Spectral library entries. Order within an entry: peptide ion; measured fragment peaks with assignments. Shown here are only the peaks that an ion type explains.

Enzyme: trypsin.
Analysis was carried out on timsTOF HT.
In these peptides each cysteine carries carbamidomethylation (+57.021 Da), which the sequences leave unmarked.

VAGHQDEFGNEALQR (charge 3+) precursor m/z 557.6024
195.088 : 197 (GH internal); 244.093 : 138 (QD internal); 266.126 : 304 (HQ internal); 286.151 : 346 (y2-NH3);
301.114 : 105 (GNE internal); 303.178 : 777 (y2); 323.148 : 153 (GHQ internal); 394.184 : 124 (AGHQ internal);
399.234 : 121 (y3-NH3); 416.263 : 1000 (y3); 438.173 : 115 (GHQD internal); 487.299 : 853 (y4);
493.254 : 106 (b5); 598.328 : 98 (y5-H2O); 608.277 : 320 (b6); 616.342 : 326 (y5);
709.326 : 519 (a7); 713.361 : 79 (y6-NH3); 737.320 : 687 (b7); 770.381 : 145 (y7-NH3);
787.406 : 174 (y7); 884.390 : 101 (b8); 1055.452 : 128 (b10); 1184.496 : 99 (b11)
Confidence: almost certain

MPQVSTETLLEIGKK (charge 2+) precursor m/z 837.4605
201.106 : 1000 (a2); 229.101 : 559 (b2); 275.208 : 293 (y2); 332.229 : 710 (y3);
357.156 : 984 (b3); 445.309 : 159 (y4); 456.221 : 245 (b4); 574.355 : 165 (y5);
650.373 : 169 (y12-H2O²⁺)
Confidence: almost certain

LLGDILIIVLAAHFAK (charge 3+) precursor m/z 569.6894
86.096 : 105 (immonium L/I); 199.180 : 1000 (a2); 201.123 : 71 (y2-NH3); 213.158 : 51 (IV internal);
218.149 : 87 (y2); 227.175 : 579 (b2); 229.118 : 44 (DI internal); 280.141 : 33 (AAH internal);
284.197 : 49 (b3); 285.133 : 24 (HF internal); 286.139 : 892 (LGD internal); 326.244 : 19 (IIV internal);
340.259 : 71 (ILI internal); 342.201 : 49 (DIL internal); 356.171 : 31 (AHF internal); 365.221 : 99 (y3);
371.229 : 198 (a4); 381.212 : 20 (b4-H2O); 393.225 : 30 (LAAH internal); 399.224 : 749 (b4);
484.313 : 100 (a5); 494.298 : 33 (b5-H2O); 502.274 : 140 (y4); 512.307 : 319 (b5);
573.311 : 84 (y5); 597.395 : 33 (a6); 625.393 : 115 (b6); 644.355 : 106 (y6);
738.477 : 37 (b7); 757.434 : 62 (y7); 856.505 : 49 (y8); 969.575 : 19 (y9)
Confidence: almost certain